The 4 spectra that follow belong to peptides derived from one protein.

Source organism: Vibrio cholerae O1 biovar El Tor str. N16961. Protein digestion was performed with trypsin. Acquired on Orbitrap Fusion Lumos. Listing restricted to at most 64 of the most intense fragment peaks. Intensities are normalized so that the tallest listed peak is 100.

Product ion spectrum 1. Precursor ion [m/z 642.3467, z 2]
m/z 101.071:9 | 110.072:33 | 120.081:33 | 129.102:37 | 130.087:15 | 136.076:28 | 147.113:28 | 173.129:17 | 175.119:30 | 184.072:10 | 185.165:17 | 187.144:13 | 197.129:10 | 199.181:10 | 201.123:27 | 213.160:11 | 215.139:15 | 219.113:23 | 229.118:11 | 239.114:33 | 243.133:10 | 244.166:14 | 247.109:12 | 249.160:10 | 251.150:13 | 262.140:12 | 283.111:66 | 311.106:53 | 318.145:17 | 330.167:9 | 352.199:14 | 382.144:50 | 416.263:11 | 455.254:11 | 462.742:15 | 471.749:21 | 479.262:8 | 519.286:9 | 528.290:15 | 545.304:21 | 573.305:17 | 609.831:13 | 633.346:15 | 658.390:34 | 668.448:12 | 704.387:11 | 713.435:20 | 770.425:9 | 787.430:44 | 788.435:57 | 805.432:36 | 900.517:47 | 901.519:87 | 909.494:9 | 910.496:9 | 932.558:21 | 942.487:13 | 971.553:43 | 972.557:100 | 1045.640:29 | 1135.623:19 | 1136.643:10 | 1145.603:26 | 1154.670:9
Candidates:
1) LDLHTLESLDK, probability 99%
What each peak is:
147.113: y1
262.140: y2
704.387: y6
805.432: y7
942.487: y8
471.749: y8^2
528.290: y9^2
229.118: b2
479.262: b4
129.102: y1-H2O
130.087: y1-NH3
462.742: y8-H2O^2
519.286: y9-H2O^2
201.123: a2
633.346: precursor-H2O^2
330.167: int(LES)
352.199: int(LHT)
110.072: imm(H)

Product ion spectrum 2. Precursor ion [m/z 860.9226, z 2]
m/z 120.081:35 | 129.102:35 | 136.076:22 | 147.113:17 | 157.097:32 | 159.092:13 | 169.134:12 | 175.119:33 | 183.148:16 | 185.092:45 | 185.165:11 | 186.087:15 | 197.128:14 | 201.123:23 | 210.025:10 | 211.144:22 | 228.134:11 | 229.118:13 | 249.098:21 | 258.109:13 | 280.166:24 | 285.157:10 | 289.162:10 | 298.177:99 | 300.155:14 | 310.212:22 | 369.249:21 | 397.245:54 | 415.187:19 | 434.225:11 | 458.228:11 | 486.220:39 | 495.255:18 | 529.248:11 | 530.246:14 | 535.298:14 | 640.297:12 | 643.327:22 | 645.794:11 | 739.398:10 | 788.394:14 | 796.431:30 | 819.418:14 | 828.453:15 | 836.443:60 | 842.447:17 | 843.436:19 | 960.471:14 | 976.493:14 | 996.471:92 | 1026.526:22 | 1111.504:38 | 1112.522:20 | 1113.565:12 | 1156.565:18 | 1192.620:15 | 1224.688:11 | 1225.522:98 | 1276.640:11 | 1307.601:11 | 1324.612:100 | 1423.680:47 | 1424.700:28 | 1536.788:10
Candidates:
1) SPIVVNDC[+57.0215]PGFFVNR, probability 90%
What each peak is:
175.119: y1
289.162: y2
535.298: y4
836.443: y7
996.471: y8
1111.504: y9
1324.612: y11
1423.680: y12
185.092: b2
298.177: b3
397.245: b4
819.418: y7-NH3
280.166: b3-H2O
157.097: a2
369.249: a4
183.148: int(PI-CO)
211.144: int(PI)
310.212: int(PIV)
120.081: imm(F)

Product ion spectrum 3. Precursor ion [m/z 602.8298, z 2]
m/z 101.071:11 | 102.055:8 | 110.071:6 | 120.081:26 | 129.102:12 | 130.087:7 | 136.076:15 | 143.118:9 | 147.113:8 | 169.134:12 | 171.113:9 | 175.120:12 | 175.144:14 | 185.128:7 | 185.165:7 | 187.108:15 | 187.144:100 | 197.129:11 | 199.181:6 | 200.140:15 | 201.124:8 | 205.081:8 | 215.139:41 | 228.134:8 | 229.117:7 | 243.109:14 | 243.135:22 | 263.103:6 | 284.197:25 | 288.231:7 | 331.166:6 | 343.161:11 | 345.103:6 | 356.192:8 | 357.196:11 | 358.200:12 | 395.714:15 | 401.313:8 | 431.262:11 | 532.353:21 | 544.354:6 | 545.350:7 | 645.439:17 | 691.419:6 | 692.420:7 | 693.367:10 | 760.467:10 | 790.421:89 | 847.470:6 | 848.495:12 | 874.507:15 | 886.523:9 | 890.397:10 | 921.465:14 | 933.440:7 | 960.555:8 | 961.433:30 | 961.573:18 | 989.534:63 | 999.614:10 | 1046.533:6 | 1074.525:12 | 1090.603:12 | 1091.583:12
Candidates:
1) LGIMPGFGGTVR, probability 99%
What each peak is:
175.120: y1
693.367: y7
790.421: y8
395.714: y8^2
921.465: y9
1091.583: y11
171.113: b2
284.197: b3
1074.525: y11-NH3
143.118: a2
120.081: imm(F)

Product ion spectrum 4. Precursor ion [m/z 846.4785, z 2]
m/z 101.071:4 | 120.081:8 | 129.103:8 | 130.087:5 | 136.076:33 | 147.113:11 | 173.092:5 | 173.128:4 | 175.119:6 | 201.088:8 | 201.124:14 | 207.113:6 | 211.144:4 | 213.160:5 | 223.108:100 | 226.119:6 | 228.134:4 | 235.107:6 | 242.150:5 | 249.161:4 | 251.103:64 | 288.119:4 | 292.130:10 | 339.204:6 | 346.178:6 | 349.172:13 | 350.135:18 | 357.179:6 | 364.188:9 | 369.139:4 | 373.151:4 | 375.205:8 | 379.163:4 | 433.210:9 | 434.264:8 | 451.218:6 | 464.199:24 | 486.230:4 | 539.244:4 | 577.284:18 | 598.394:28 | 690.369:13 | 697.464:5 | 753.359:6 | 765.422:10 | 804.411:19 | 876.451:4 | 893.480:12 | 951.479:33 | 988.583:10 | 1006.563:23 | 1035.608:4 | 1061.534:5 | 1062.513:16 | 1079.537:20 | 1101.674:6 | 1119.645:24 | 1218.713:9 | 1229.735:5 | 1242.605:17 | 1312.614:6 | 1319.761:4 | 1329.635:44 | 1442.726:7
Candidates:
1) YADLGALYQVPQLLK, probability 90%
What each peak is:
147.113: y1
598.394: y5
697.464: y6
988.583: y8
1101.674: y9
1229.735: y11
235.107: b2
350.135: b3
129.103: y1-H2O
130.087: y1-NH3
207.113: a2
101.071: imm(Q)
136.076: imm(Y)
Apparently also in the isolation window: SYISYQFNLLDSDK (2+, m/z 846.91): b2 251.103, y3 349.172, b3 364.188, b4 451.218, y4 464.199, y5 577.284, y6 690.369, y7 804.411, y8 951.479, y9 1079.537, y10 1242.605, y11 1329.635, y12 1442.726

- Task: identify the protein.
  Fatty acid oxidation complex subunit alpha (fadB, Q9KNI1).

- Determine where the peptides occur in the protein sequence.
  LDLHTLESLDK (31-41), LGIMPGFGGTVR (142-153), SPIVVNDCPGFFVNR (488-502), YADLGALYQVPQLLK (691-705).

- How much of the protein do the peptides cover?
  The coverage comes to 53 of 723 residues, or 7%.